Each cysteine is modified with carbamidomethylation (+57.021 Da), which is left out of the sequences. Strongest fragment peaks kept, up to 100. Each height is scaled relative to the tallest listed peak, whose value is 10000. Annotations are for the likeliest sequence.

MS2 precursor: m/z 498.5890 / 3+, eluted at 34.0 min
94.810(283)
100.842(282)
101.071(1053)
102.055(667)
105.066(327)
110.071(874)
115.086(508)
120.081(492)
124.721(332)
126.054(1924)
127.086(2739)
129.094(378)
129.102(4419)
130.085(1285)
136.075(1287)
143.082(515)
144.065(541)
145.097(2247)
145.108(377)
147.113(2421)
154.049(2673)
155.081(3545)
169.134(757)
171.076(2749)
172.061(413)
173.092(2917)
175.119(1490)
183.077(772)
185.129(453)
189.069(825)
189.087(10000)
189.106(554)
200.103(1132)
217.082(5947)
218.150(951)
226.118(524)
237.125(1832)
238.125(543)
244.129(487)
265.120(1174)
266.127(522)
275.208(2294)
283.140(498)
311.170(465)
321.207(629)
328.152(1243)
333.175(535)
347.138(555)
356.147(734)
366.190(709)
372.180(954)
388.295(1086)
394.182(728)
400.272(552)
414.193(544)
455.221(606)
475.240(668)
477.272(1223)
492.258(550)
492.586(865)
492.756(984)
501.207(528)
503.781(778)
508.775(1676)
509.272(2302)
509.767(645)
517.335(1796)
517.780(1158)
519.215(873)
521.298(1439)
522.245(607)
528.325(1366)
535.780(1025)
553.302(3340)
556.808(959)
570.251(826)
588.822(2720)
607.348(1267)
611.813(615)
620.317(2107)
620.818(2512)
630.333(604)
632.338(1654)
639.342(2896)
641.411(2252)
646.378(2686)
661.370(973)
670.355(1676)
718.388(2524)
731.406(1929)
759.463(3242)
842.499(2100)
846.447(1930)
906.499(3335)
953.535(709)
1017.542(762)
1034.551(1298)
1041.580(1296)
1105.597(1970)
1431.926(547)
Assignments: 189.087 is a2, 217.082 is b2, 129.102 is y1-H2O, 553.302 is y9 2+, 906.499 is y7, 759.463 is y6, 639.342 is y11 2+, 588.822 is y10 2+, 646.378 is y5, 147.113 is y1, 509.272 is y8-NH3 2+, 275.208 is y2, 842.499 is y7-CH4SO, 1105.597 is y9, 517.335 is y4, 508.775 is y8-H2O 2+, 521.298 is y9-CH4SO 2+, 1034.551 is y8, 130.085 is y1-NH3, 607.348 is y11-CH4SO 2+, 517.780 is y8 2+, 388.295 is y3, 101.071 is immonium Q, 519.215 is internal M(+15.99)LEE, 492.586 is precursor-H2O 3+, 570.251 is b6-H2O, 1017.542 is y8-NH3, 102.055 is immonium E, 630.333 is y11-H2O 2+, 347.138 is internal AQM(+15.99), 226.118 is internal TAA-H2O, 244.129 is internal TAA
Proposed peptide: SETAAQM(+15.99)LEEIKK (99%)
Mods: oxidation on M7; Chemical formula: C62H108N16O24S; Precursor error: +0.6 ppm; Explained intensity: 48%; Bond coverage: 11 of 12; From protein: Eukaryotic initiation factor-3 subunit 10, putative (TGME49_201680, S8GP08); Residues: 662-674; Taxon: Toxoplasma gondii; Order not shown by the fragments: S1-E2
Probable second peptide in the scan: GPVGAAGHQGPFLER, charge 3, m/z 498.26; its peaks: 155.081 is b2, 175.119 is y1, 311.170 is b4, 661.370 is y5, 718.388 is y6, 846.447 is y7

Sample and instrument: The sample material stems from Toxoplasma gondii ME49. The sample: strain: ME49; extract: in-gel tryptic digest. The proteins underwent trypsin digestion. MS/MS acquired on Orbitrap Eclipse.